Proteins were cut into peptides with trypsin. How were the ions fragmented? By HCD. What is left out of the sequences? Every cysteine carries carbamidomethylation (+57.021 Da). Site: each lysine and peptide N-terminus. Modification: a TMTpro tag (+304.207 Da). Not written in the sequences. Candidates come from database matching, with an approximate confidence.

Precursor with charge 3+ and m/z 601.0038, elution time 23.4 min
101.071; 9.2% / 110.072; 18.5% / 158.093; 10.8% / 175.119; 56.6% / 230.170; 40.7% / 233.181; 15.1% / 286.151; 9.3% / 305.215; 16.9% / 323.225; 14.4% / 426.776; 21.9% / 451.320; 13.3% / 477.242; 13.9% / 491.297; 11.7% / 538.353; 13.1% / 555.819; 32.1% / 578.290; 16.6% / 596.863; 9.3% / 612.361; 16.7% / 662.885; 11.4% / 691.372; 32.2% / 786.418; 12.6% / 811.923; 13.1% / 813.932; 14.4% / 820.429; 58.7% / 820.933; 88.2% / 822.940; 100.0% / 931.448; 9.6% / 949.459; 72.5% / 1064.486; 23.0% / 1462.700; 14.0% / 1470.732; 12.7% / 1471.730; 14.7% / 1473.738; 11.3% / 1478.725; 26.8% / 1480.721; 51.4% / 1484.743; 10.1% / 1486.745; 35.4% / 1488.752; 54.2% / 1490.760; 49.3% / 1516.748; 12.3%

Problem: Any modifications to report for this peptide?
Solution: None.

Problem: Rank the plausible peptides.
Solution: KDEELTSSQR
Confidence: 99%

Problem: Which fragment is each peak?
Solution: 101.071 [imm(Q)]; 158.093 [y1-NH3]; 175.119 [y1]; 286.151 [y2-NH3]; 305.215 [whole tag]; 426.776 [b2++]; 477.242 [y4]; 491.297 [b3++]; 555.819 [b4++]; 578.290 [y5]; 612.361 [b5++]; 662.885 [b6++]; 691.372 [y6]; 931.448 [y8-H2O]; 949.459 [y8]; 1064.486 [y9]

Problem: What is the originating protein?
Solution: Membrane-bound glycerophospholipid O-acyltransferase 2 (MBOAT2, Q6ZWT7, Homo sapiens), residues 155 to 164.

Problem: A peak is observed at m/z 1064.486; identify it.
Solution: At m/z 1064.486: y9, corresponding to the last 9 residues (DEELTSSQR), charge 1+.